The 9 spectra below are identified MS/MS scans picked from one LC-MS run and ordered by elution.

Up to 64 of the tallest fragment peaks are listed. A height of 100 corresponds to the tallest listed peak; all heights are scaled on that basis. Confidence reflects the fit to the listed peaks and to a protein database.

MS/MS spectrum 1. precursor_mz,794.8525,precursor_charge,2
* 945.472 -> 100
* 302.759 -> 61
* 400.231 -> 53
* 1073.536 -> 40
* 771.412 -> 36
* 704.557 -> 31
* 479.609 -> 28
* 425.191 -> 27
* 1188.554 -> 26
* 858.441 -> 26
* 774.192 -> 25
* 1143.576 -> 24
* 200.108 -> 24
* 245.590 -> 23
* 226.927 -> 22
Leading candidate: GGGNDDGASSSAAAAPQR [0.90]
Precursor mass error: +2.0 ppm | From protein: ABC transporter domain-containing protein (CHLRE_01g034950v5, A0A2K3E754)
Marked peaks:
* 945.472 -> 100 <y10>
* 302.759 -> 61 <unassigned>
* 400.231 -> 53 <y3>
* 1073.536 -> 40 <y12>
* 771.412 -> 36 <y8>
* 704.557 -> 31 <unassigned>
* 479.609 -> 28 <unassigned>
* 425.191 -> 27 <unassigned>
* 1188.554 -> 26 <y13>
* 858.441 -> 26 <y9>
* 774.192 -> 25 <unassigned>
* 1143.576 -> 24 <unassigned>
* 200.108 -> 24 <unassigned>
* 245.590 -> 23 <unassigned>
* 226.927 -> 22 <unassigned>

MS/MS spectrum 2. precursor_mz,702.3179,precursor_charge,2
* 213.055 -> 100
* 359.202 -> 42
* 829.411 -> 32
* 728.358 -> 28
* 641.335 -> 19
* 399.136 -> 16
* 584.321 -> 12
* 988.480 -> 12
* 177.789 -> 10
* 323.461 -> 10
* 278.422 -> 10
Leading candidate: [-17.0265]-QASM[+15.9949]SATSGPGAPSR [0.90]
Precursor mass error: +4.7 ppm | From protein: Uncharacterized protein (CHLRE_16g682850v5, A0A2K3CUY1)
Marked peaks:
* 213.055 -> 100 <unassigned>
* 359.202 -> 42 <y3>
* 829.411 -> 32 <y9>
* 728.358 -> 28 <y8>
* 641.335 -> 19 <y7>
* 399.136 -> 16 <b4-H2O>
* 584.321 -> 12 <y6>
* 988.480 -> 12 <unassigned>
* 177.789 -> 10 <unassigned>
* 323.461 -> 10 <unassigned>
* 278.422 -> 10 <unassigned>

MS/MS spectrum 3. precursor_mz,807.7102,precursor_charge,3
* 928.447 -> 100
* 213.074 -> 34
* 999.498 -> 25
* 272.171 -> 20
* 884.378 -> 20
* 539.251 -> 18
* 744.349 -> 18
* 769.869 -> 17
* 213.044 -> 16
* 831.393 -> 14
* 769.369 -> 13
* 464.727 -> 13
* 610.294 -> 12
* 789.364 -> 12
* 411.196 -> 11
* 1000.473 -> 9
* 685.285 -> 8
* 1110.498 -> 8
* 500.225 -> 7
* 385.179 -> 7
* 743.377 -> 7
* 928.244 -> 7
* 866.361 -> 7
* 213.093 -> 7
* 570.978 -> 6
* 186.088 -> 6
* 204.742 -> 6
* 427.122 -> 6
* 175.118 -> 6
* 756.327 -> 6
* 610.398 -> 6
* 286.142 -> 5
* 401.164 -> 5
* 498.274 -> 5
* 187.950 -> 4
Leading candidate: AAGGQGGDAAQPGAGQQAPSGGAASEPR [0.90]
Precursor mass error: +0.9 ppm | From protein: BAT2 N-terminal domain-containing protein (CHLRE_01g013600v5, A0A2K3E5P4)
Marked peaks:
* 928.447 -> 100 <y10>
* 213.074 -> 34 <unassigned>
* 999.498 -> 25 <y11>
* 272.171 -> 20 <y2>
* 884.378 -> 20 <b11>
* 539.251 -> 18 <unassigned>
* 744.349 -> 18 <y8>
* 769.869 -> 17 <y17^2+ M+1>
* 213.044 -> 16 <unassigned>
* 831.393 -> 14 <y9>
* 769.369 -> 13 <y17^2+>
* 464.727 -> 13 <y10^2+>
* 610.294 -> 12 <unassigned>
* 789.364 -> 12 <unassigned>
* 411.196 -> 11 <PGAGQ internal>
* 1000.473 -> 9 <unassigned>
* 685.285 -> 8 <b9>
* 1110.498 -> 8 <y12-NH3>
* 500.225 -> 7 <unassigned>
* 385.179 -> 7 <b5>
* 743.377 -> 7 <unassigned>
* 928.244 -> 7 <unassigned>
* 866.361 -> 7 <b11-H2O>
* 213.093 -> 7 <unassigned>
* 570.978 -> 6 <unassigned>
* 186.088 -> 6 <GQ internal>
* 204.742 -> 6 <unassigned>
* 427.122 -> 6 <unassigned>
* 175.118 -> 6 <y1>
* 756.327 -> 6 <b10>
* 610.398 -> 6 <unassigned>
* 286.142 -> 5 <unassigned>
* 401.164 -> 5 <unassigned>
* 498.274 -> 5 <unassigned>
* 187.950 -> 4 <unassigned>

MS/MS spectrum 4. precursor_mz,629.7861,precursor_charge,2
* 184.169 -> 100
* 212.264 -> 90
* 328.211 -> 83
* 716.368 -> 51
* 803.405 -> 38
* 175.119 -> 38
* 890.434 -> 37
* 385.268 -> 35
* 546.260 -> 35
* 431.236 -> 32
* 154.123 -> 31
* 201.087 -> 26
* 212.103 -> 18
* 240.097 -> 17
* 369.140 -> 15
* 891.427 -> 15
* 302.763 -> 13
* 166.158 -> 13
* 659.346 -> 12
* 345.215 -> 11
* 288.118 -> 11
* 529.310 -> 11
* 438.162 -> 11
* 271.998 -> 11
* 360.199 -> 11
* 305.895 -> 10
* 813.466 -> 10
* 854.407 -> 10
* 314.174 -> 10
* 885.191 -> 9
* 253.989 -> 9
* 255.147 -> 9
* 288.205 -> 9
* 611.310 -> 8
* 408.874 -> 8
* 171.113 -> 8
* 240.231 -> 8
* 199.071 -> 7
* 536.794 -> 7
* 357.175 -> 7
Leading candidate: [-17.0265]-QGAESSGLDAGGAR [0.99]
Precursor mass error: -0.7 ppm | From protein: Tbc2 translation factor, chloroplastic (CHLRE_12g505150v5, A0A2K3D2Z7)
Marked peaks:
* 184.169 -> 100 <unassigned>
* 212.264 -> 90 <unassigned>
* 328.211 -> 83 <unassigned>
* 716.368 -> 51 <y8>
* 803.405 -> 38 <y9>
* 175.119 -> 38 <y1>
* 890.434 -> 37 <y10>
* 385.268 -> 35 <unassigned>
* 546.260 -> 35 <y6>
* 431.236 -> 32 <y5>
* 154.123 -> 31 <unassigned>
* 201.087 -> 26 <unassigned>
* 212.103 -> 18 <a3>
* 240.097 -> 17 <b3>
* 369.140 -> 15 <b4>
* 891.427 -> 15 <unassigned>
* 302.763 -> 13 <unassigned>
* 166.158 -> 13 <unassigned>
* 659.346 -> 12 <y7>
* 345.215 -> 11 <unassigned>
* 288.118 -> 11 <AES internal>
* 529.310 -> 11 <unassigned>
* 438.162 -> 11 <b5-H2O>
* 271.998 -> 11 <unassigned>
* 360.199 -> 11 <y4>
* 305.895 -> 10 <unassigned>
* 813.466 -> 10 <unassigned>
* 854.407 -> 10 <unassigned>
* 314.174 -> 10 <unassigned>
* 885.191 -> 9 <unassigned>
* 253.989 -> 9 <unassigned>
* 255.147 -> 9 <unassigned>
* 288.205 -> 9 <unassigned>
* 611.310 -> 8 <unassigned>
* 408.874 -> 8 <unassigned>
* 171.113 -> 8 <unassigned>
* 240.231 -> 8 <unassigned>
* 199.071 -> 7 <unassigned>
* 536.794 -> 7 <unassigned>
* 357.175 -> 7 <GLDA internal>

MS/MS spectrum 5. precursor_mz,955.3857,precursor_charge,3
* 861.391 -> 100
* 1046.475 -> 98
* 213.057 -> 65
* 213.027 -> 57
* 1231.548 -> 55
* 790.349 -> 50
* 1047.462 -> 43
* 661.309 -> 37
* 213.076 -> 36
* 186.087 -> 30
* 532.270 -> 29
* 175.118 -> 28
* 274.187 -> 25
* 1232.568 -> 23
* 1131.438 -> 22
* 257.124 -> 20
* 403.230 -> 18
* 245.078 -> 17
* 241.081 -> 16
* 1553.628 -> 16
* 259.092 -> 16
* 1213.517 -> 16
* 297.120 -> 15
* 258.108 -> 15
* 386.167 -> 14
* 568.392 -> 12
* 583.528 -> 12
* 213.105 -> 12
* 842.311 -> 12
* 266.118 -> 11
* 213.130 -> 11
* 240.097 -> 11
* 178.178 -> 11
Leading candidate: AGQEEESEDGVEDEEGQGQAEEEEVR [0.90]
Precursor mass error: -1.2 ppm | From protein: Uncharacterized protein (CHLRE_07g347500v5, A0A2K3DL37)
Marked peaks:
* 861.391 -> 100 <y7>
* 1046.475 -> 98 <y9>
* 213.057 -> 65 <unassigned>
* 213.027 -> 57 <unassigned>
* 1231.548 -> 55 <y11>
* 790.349 -> 50 <y6>
* 1047.462 -> 43 <unassigned>
* 661.309 -> 37 <y5>
* 213.076 -> 36 <unassigned>
* 186.087 -> 30 <GQ internal>
* 532.270 -> 29 <y4>
* 175.118 -> 28 <y1>
* 274.187 -> 25 <y2>
* 1232.568 -> 23 <unassigned>
* 1131.438 -> 22 <b11>
* 257.124 -> 20 <b3>
* 403.230 -> 18 <y3>
* 245.078 -> 17 <ED internal>
* 241.081 -> 16 <EE-H2O internal>
* 1553.628 -> 16 <unassigned>
* 259.092 -> 16 <EE internal>
* 1213.517 -> 16 <unassigned>
* 297.120 -> 15 <unassigned>
* 258.108 -> 15 <QE internal>
* 386.167 -> 14 <b4>
* 568.392 -> 12 <unassigned>
* 583.528 -> 12 <unassigned>
* 213.105 -> 12 <unassigned>
* 842.311 -> 12 <b8-H2O>
* 266.118 -> 11 <unassigned>
* 213.130 -> 11 <unassigned>
* 240.097 -> 11 <b3-NH3>
* 178.178 -> 11 <unassigned>

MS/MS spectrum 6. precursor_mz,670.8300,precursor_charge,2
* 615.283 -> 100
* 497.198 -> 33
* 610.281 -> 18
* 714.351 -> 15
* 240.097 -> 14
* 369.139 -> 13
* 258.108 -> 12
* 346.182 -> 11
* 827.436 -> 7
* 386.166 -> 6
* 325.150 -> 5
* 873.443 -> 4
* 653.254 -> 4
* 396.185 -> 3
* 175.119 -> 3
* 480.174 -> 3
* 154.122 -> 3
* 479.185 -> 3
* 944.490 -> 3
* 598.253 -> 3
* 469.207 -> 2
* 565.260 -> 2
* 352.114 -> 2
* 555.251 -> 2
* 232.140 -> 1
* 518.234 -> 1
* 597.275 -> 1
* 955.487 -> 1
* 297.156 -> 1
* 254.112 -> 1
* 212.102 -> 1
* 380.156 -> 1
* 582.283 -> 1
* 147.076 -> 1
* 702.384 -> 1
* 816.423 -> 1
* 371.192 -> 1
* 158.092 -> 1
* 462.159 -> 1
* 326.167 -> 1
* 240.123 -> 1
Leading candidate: QQEQLVPGDNGR [0.99]
Precursor mass error: -1.9 ppm | From protein: NADH:ubiquinone reductase (non-electrogenic) (CHLRE_05g232200v5, A0A2K3DS00)
Marked peaks:
* 615.283 -> 100 <y6>
* 497.198 -> 33 <b4-NH3>
* 610.281 -> 18 <b5-NH3>
* 714.351 -> 15 <y7>
* 240.097 -> 14 <b2-NH3>
* 369.139 -> 13 <b3-NH3>
* 258.108 -> 12 <QE internal>
* 346.182 -> 11 <y3>
* 827.436 -> 7 <y8>
* 386.166 -> 6 <b3>
* 325.150 -> 5 <unassigned>
* 873.443 -> 4 <unassigned>
* 653.254 -> 4 <unassigned>
* 396.185 -> 3 <unassigned>
* 175.119 -> 3 <y1>
* 480.174 -> 3 <unassigned>
* 154.122 -> 3 <unassigned>
* 479.185 -> 3 <unassigned>
* 944.490 -> 3 <unassigned>
* 598.253 -> 3 <y6-NH3>
* 469.207 -> 2 <unassigned>
* 565.260 -> 2 <unassigned>
* 352.114 -> 2 <unassigned>
* 555.251 -> 2 <unassigned>
* 232.140 -> 1 <y2>
* 518.234 -> 1 <y5>
* 597.275 -> 1 <y6-H2O>
* 955.487 -> 1 <y9>
* 297.156 -> 1 <unassigned>
* 254.112 -> 1 <unassigned>
* 212.102 -> 1 <unassigned>
* 380.156 -> 1 <unassigned>
* 582.283 -> 1 <unassigned>
* 147.076 -> 1 <unassigned>
* 702.384 -> 1 <unassigned>
* 816.423 -> 1 <unassigned>
* 371.192 -> 1 <EQL internal>
* 158.092 -> 1 <y1-NH3>
* 462.159 -> 1 <unassigned>
* 326.167 -> 1 <unassigned>
* 240.123 -> 1 <unassigned>

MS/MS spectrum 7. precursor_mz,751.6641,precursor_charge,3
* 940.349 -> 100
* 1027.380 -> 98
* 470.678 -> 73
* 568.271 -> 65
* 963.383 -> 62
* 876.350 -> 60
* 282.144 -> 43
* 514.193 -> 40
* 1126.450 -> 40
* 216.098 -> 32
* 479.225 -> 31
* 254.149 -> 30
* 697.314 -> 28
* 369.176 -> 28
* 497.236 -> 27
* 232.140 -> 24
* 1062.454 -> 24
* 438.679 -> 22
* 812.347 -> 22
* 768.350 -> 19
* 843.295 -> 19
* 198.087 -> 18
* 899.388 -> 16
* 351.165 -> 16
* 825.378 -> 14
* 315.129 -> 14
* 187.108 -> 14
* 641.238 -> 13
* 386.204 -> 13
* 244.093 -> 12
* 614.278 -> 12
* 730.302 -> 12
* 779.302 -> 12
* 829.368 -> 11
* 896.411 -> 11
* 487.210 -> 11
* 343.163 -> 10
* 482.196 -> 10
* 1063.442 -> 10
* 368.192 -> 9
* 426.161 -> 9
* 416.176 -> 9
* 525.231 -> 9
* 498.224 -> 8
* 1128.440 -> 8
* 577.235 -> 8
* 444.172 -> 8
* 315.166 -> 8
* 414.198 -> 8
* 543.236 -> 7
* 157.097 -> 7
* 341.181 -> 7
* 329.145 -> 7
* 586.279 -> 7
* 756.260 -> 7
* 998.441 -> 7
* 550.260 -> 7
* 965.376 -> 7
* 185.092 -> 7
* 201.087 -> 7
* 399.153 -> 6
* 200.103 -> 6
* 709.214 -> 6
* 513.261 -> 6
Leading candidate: QAVSQAEAGADVVSPSDM[+15.9949]M[+15.9949]DGR [0.90]
Precursor mass error: +0.9 ppm
Marked peaks:
* 940.349 -> 100 <y8>
* 1027.380 -> 98 <y9>
* 470.678 -> 73 <y8^2+>
* 568.271 -> 65 <b6-NH3>
* 963.383 -> 62 <y9-CH4SO>
* 876.350 -> 60 <y8-CH4SO>
* 282.144 -> 43 <b3-NH3>
* 514.193 -> 40 <y9^2+>
* 1126.450 -> 40 <y10>
* 216.098 -> 32 <SQ internal>
* 479.225 -> 31 <unassigned>
* 254.149 -> 30 <unassigned>
* 697.314 -> 28 <b7-NH3>
* 369.176 -> 28 <b4-NH3>
* 497.236 -> 27 <b5-NH3>
* 232.140 -> 24 <y2>
* 1062.454 -> 24 <y10-CH4SO>
* 438.679 -> 22 <y8-CH4SO^2+>
* 812.347 -> 22 <unassigned>
* 768.350 -> 19 <b8-NH3>
* 843.295 -> 19 <y7>
* 198.087 -> 18 <SQ-H2O internal>
* 899.388 -> 16 <unassigned>
* 351.165 -> 16 <unassigned>
* 825.378 -> 14 <b9-NH3>
* 315.129 -> 14 <AGAD internal>
* 187.108 -> 14 <VS internal>
* 641.238 -> 13 <y5>
* 386.204 -> 13 <b4>
* 244.093 -> 12 <GAD internal>
* 614.278 -> 12 <unassigned>
* 730.302 -> 12 <unassigned>
* 779.302 -> 12 <y7-CH4SO>
* 829.368 -> 11 <unassigned>
* 896.411 -> 11 <b10-NH3>
* 487.210 -> 11 <unassigned>
* 343.163 -> 10 <GADV internal>
* 482.196 -> 10 <y9-CH4SO^2+>
* 1063.442 -> 10 <unassigned>
* 368.192 -> 9 <b4-H2O>
* 426.161 -> 9 <unassigned>
* 416.176 -> 9 <SQAE internal>
* 525.231 -> 9 <unassigned>
* 498.224 -> 8 <unassigned>
* 1128.440 -> 8 <unassigned>
* 577.235 -> 8 <y5-CH4SO>
* 444.172 -> 8 <unassigned>
* 315.166 -> 8 <VSQ internal>
* 414.198 -> 8 <unassigned>
* 543.236 -> 7 <unassigned>
* 157.097 -> 7 <SP-CO internal>
* 341.181 -> 7 <unassigned>
* 329.145 -> 7 <QAE internal>
* 586.279 -> 7 <unassigned>
* 756.260 -> 7 <y6>
* 998.441 -> 7 <unassigned>
* 550.260 -> 7 <unassigned>
* 965.376 -> 7 <unassigned>
* 185.092 -> 7 <SP internal>
* 201.087 -> 7 <AE internal>
* 399.153 -> 6 <unassigned>
* 200.103 -> 6 <b2>
* 709.214 -> 6 <PSDM[+15.9949]M[+15.9949]D internal>
* 513.261 -> 6 <unassigned>

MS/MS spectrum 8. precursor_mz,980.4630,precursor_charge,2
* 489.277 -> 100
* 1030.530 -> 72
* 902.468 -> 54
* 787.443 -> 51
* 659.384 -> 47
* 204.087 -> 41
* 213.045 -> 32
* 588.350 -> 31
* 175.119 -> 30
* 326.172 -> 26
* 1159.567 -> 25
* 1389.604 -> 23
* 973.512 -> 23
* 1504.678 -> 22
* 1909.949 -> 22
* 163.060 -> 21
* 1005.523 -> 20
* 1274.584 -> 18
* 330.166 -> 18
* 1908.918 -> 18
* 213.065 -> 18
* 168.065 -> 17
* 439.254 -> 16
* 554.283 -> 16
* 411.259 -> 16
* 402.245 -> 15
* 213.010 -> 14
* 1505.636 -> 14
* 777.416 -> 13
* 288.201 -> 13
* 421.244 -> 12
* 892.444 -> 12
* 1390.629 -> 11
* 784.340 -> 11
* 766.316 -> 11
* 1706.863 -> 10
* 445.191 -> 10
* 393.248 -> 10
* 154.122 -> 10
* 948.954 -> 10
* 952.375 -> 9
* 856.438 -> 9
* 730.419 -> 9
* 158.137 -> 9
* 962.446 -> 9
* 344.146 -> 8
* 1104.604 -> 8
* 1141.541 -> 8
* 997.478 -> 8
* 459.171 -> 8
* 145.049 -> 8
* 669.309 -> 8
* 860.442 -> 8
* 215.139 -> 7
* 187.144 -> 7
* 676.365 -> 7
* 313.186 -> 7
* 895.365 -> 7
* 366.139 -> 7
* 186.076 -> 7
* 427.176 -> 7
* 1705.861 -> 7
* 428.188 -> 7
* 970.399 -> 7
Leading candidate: QLTLDDDEGADGAAVSNIR [0.99]
Precursor mass error: -3.4 ppm | From protein: Peptidylprolyl isomerase (CHLRE_10g457000v5, A0A2K3DBL2)
Marked peaks:
* 489.277 -> 100 <y4>
* 1030.530 -> 72 <y11>
* 902.468 -> 54 <y9>
* 787.443 -> 51 <y8>
* 659.384 -> 47 <y6>
* 204.087 -> 41 <unassigned>
* 213.045 -> 32 <unassigned>
* 588.350 -> 31 <y5>
* 175.119 -> 30 <y1>
* 326.172 -> 26 <b3-NH3>
* 1159.567 -> 25 <y12>
* 1389.604 -> 23 <y14>
* 973.512 -> 23 <y10>
* 1504.678 -> 22 <y15>
* 1909.949 -> 22 <unassigned>
* 163.060 -> 21 <unassigned>
* 1005.523 -> 20 <unassigned>
* 1274.584 -> 18 <y13>
* 330.166 -> 18 <TLD internal>
* 1908.918 -> 18 <unassigned>
* 213.065 -> 18 <unassigned>
* 168.065 -> 17 <unassigned>
* 439.254 -> 16 <b4-NH3>
* 554.283 -> 16 <b5-NH3>
* 411.259 -> 16 <unassigned>
* 402.245 -> 15 <y3>
* 213.010 -> 14 <unassigned>
* 1505.636 -> 14 <unassigned>
* 777.416 -> 13 <unassigned>
* 288.201 -> 13 <y2>
* 421.244 -> 12 <unassigned>
* 892.444 -> 12 <unassigned>
* 1390.629 -> 11 <unassigned>
* 784.340 -> 11 <b7-NH3>
* 766.316 -> 11 <unassigned>
* 1706.863 -> 10 <unassigned>
* 445.191 -> 10 <TLDD internal>
* 393.248 -> 10 <unassigned>
* 154.122 -> 10 <unassigned>
* 948.954 -> 10 <unassigned>
* 952.375 -> 9 <unassigned>
* 856.438 -> 9 <unassigned>
* 730.419 -> 9 <y7>
* 158.137 -> 9 <unassigned>
* 962.446 -> 9 <unassigned>
* 344.146 -> 8 <LDD internal>
* 1104.604 -> 8 <unassigned>
* 1141.541 -> 8 <y12-H2O>
* 997.478 -> 8 <unassigned>
* 459.171 -> 8 <LDDD internal>
* 145.049 -> 8 <unassigned>
* 669.309 -> 8 <b6-NH3>
* 860.442 -> 8 <unassigned>
* 215.139 -> 7 <LT internal>
* 187.144 -> 7 <LT-CO internal>
* 676.365 -> 7 <unassigned>
* 313.186 -> 7 <unassigned>
* 895.365 -> 7 <unassigned>
* 366.139 -> 7 <unassigned>
* 186.076 -> 7 <unassigned>
* 427.176 -> 7 <unassigned>
* 1705.861 -> 7 <unassigned>
* 428.188 -> 7 <unassigned>
* 970.399 -> 7 <b9-NH3>

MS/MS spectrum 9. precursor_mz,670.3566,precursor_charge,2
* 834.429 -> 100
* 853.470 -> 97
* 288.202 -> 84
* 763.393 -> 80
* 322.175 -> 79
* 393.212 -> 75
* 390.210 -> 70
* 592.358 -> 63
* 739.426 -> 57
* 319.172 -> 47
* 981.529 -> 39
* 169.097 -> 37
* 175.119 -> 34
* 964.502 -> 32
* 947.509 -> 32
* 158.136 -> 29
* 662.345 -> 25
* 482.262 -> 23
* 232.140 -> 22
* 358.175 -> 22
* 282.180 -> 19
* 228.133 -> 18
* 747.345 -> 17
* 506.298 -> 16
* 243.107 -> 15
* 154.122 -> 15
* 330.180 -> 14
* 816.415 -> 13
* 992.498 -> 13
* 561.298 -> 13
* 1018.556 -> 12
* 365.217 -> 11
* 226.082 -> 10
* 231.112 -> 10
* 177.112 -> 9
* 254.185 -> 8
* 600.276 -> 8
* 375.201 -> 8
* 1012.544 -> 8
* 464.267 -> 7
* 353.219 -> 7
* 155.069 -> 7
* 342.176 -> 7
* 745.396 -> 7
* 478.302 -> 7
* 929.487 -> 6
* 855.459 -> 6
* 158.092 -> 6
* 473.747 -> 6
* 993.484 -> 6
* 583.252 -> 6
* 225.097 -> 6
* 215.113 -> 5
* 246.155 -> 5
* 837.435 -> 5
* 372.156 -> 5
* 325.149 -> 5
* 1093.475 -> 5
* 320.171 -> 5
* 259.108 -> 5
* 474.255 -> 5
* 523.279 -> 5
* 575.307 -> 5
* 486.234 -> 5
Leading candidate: [-17.0265]-QLPALATTSADIR [0.90]
Precursor mass error: -11.7 ppm | From protein: Uncharacterized protein (CHLRE_06g256400v5, A0A2K3DME3)
Marked peaks:
* 834.429 -> 100 <y8>
* 853.470 -> 97 <unassigned>
* 288.202 -> 84 <y2>
* 763.393 -> 80 <y7>
* 322.175 -> 79 <b3>
* 393.212 -> 75 <b4>
* 390.210 -> 70 <unassigned>
* 592.358 -> 63 <unassigned>
* 739.426 -> 57 <unassigned>
* 319.172 -> 47 <unassigned>
* 981.529 -> 39 <unassigned>
* 169.097 -> 37 <PA internal>
* 175.119 -> 34 <y1>
* 964.502 -> 32 <unassigned>
* 947.509 -> 32 <y9>
* 158.136 -> 29 <unassigned>
* 662.345 -> 25 <y6>
* 482.262 -> 23 <unassigned>
* 232.140 -> 22 <unassigned>
* 358.175 -> 22 <unassigned>
* 282.180 -> 19 <LPA internal>
* 228.133 -> 18 <unassigned>
* 747.345 -> 17 <unassigned>
* 506.298 -> 16 <b5>
* 243.107 -> 15 <unassigned>
* 154.122 -> 15 <unassigned>
* 330.180 -> 14 <unassigned>
* 816.415 -> 13 <y8-H2O>
* 992.498 -> 13 <unassigned>
* 561.298 -> 13 <y5>
* 1018.556 -> 12 <y10>
* 365.217 -> 11 <a4>
* 226.082 -> 10 <unassigned>
* 231.112 -> 10 <unassigned>
* 177.112 -> 9 <unassigned>
* 254.185 -> 8 <unassigned>
* 600.276 -> 8 <unassigned>
* 375.201 -> 8 <b4-H2O>
* 1012.544 -> 8 <unassigned>
* 464.267 -> 7 <unassigned>
* 353.219 -> 7 <PALA internal>
* 155.069 -> 7 <unassigned>
* 342.176 -> 7 <unassigned>
* 745.396 -> 7 <unassigned>
* 478.302 -> 7 <a5>
* 929.487 -> 6 <unassigned>
* 855.459 -> 6 <unassigned>
* 158.092 -> 6 <y1-NH3>
* 473.747 -> 6 <unassigned>
* 993.484 -> 6 <unassigned>
* 583.252 -> 6 <unassigned>
* 225.097 -> 6 <unassigned>
* 215.113 -> 5 <unassigned>
* 246.155 -> 5 <unassigned>
* 837.435 -> 5 <unassigned>
* 372.156 -> 5 <unassigned>
* 325.149 -> 5 <unassigned>
* 1093.475 -> 5 <unassigned>
* 320.171 -> 5 <unassigned>
* 259.108 -> 5 <unassigned>
* 474.255 -> 5 <unassigned>
* 523.279 -> 5 <unassigned>
* 575.307 -> 5 <unassigned>
* 486.234 -> 5 <unassigned>

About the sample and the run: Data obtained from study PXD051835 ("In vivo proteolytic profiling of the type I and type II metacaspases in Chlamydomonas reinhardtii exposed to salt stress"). Organism: Chlamydomonas reinhardtii. The study maps in vivo protease substrates of the two metacaspases (type I and type II) of the green alga Chlamydomonas reinhardtii under standard conditions and salt stress. Wild type and each metacaspase mutant were differentially labelled at protein N-termini, mixed 1:1, and N-terminal peptides enriched, giving four mixed samples (two mutants by two conditions). Sample conditions: material: cells; extract: N-terminal peptides enriched by strong cation exchange; mix: wild type (light label) and metacaspase mutant (heavy label). Proteolytic enzyme: trypsin. For these measurements the instrument was Q Exactive HF and fragmentation was done by HCD.